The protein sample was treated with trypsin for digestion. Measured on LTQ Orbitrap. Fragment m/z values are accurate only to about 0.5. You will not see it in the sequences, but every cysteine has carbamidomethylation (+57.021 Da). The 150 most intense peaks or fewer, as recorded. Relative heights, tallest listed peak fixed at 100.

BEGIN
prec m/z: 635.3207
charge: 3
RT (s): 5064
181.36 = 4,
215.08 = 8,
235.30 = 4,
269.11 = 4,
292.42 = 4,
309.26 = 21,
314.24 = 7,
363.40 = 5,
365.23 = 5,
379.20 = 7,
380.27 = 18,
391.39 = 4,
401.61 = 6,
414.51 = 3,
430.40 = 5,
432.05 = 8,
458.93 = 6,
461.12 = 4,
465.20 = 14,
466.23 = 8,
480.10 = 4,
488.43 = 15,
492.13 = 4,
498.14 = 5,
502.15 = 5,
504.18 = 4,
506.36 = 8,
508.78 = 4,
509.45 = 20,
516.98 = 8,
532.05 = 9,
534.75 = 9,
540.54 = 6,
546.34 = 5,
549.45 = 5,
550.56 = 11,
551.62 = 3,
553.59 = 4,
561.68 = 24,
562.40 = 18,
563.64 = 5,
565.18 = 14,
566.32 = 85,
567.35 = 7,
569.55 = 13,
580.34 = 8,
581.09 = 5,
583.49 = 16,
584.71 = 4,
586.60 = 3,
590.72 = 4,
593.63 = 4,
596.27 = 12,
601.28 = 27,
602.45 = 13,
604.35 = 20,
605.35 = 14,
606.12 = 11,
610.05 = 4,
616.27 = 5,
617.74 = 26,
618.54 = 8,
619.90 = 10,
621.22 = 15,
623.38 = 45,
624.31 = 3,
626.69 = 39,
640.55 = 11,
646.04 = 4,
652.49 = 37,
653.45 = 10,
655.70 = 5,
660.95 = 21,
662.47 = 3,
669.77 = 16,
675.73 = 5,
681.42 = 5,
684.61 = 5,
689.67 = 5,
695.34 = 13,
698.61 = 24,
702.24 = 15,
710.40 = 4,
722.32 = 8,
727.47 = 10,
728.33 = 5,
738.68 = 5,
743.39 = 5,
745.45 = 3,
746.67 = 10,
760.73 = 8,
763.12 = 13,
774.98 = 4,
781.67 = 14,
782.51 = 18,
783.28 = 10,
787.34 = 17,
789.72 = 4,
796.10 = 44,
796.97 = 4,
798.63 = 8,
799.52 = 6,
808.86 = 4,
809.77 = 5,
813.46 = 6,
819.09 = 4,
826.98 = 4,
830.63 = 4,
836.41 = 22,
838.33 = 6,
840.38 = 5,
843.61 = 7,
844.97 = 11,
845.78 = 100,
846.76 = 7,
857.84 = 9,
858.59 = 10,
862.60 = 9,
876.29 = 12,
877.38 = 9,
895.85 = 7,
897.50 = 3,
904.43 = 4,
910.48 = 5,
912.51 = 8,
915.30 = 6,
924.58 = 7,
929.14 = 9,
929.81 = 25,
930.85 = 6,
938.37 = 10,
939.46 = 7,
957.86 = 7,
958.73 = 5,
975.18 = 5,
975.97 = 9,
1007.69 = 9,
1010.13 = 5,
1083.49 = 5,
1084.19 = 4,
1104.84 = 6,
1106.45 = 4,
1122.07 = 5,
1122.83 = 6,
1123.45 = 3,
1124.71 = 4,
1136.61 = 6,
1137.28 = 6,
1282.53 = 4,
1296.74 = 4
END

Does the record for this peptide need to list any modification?
Yes, it carries a heavy SILAC label on R18.

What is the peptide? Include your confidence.
TLVSTVGSMVFSEGEAQR[Label:13C(6)] (99%)

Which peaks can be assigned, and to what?
m/z 215.08: b2
m/z 309.26: y2
m/z 314.24: b3
m/z 380.27: y3
m/z 488.43: b10++
m/z 509.45: y4
m/z 566.32: y5
m/z 567.35: y5 M+1
m/z 583.49: b6-H2O
m/z 601.28: b6
m/z 602.45: b6 M+1
m/z 623.38: y11++
m/z 652.49: y12++
m/z 660.95: b13-H2O++
m/z 669.77: b13++
m/z 695.34: y6
m/z 698.61: b14++
m/z 702.24: y13++
m/z 727.47: b8-H2O
m/z 728.33: b8-H2O M+1
m/z 745.45: b8
m/z 763.12: b15++
m/z 782.51: y7
m/z 796.10: y15++
m/z 798.63: b16++
m/z 845.78: y16++
m/z 862.60: b17++
m/z 912.51: y8-NH3

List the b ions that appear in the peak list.
b2, b3, b6, b8, b10, b13, b14, b15, b16 and b17.

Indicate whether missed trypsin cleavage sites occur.
Count: 0.

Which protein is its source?
Ribosome-binding protein 1 (Rrbp1, Q99PL5), residues 855 to 872.

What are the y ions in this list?
y2, y3, y4, y5, y6, y7, y11, y12, y13, y15 and y16.